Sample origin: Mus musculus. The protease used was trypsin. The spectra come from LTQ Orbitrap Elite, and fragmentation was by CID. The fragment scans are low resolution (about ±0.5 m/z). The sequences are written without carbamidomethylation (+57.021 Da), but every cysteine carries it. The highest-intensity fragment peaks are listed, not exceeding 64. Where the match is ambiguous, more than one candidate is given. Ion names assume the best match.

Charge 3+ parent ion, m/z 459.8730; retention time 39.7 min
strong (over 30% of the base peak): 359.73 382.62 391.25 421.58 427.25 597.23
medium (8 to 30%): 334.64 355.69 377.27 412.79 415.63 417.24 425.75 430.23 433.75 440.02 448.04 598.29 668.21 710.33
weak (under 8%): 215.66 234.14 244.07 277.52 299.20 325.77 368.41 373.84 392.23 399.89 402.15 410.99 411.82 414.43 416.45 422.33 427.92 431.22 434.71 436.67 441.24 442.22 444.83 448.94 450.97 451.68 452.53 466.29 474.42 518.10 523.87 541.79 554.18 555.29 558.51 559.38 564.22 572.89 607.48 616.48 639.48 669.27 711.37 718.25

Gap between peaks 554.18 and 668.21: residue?
Here the gap is 114.03, a match for asparagine (N) with its residue mass of 114.04.

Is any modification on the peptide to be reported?
Yes. Reportable: phosphorylation on S8.

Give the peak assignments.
{"234.14": "y_2", "430.23": "y_4", "597.23": "y_5", "710.33": "y_6", "355.69": "y_6²⁺", "412.79": "y_7²⁺", "554.18": "b_5", "668.21": "b_6", "334.64": "b_6²⁺", "391.25": "b_7²⁺", "425.75": "b_8-H3PO4²⁺", "427.25": "prec-H3PO4³⁺", "431.22": "y_4 M+1", "555.29": "b_5 M+1", "598.29": "y_5 M+1", "669.27": "b_6 M+1", "711.37": "y_6 M+1"}

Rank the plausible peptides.
GHTEENLS(ph)PVSK
Match probability: 0.99

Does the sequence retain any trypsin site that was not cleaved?
Count: 0.

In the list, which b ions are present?
b5, b6 and b7.

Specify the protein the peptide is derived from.
Soluble lamin-associated protein of 75 kDa (Fam169a, Q5XG69), residues 505 to 516.